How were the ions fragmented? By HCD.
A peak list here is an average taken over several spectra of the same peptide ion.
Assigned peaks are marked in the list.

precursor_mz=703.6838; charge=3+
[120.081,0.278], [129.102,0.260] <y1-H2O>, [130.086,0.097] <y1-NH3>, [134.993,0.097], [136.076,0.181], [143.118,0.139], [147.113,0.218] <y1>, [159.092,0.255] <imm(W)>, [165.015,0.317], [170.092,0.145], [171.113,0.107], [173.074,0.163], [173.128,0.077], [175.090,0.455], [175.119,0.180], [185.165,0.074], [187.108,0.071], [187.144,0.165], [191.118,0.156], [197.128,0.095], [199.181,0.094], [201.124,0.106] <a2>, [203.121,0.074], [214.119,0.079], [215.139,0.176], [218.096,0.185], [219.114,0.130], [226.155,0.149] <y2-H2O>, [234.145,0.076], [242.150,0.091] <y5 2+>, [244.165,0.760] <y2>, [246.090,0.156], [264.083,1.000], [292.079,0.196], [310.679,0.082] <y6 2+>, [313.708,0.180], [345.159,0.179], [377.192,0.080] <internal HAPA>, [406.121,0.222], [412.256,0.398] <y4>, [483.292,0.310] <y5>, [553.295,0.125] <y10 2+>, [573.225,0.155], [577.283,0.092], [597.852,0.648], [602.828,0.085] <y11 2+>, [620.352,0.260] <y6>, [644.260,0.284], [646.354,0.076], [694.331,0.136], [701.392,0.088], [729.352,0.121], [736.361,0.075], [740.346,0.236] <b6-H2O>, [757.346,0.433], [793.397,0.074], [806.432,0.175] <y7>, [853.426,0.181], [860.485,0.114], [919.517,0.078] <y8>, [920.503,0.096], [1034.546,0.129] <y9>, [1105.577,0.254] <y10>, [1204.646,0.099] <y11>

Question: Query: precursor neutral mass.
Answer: 2108.030 Da, obtained as 3 × (m/z − 1.00728).

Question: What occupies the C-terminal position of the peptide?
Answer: K, lysine.

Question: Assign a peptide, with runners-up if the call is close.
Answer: DLRC[+57.0215]VNM[+15.9949]VADLWHAPAPK (prob. 99%)

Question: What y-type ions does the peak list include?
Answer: y1, y2, y4, y5, y6, y7, y8, y9, y10 and y11.

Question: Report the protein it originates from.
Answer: Glutamate decarboxylase alpha (gadA, P69908), residues 97 to 114 (shared; other genes: 1).

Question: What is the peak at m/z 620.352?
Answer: The ion observed at m/z 620.352 is y6. It represents the last 6 residues (HAPAPK), charge 1+.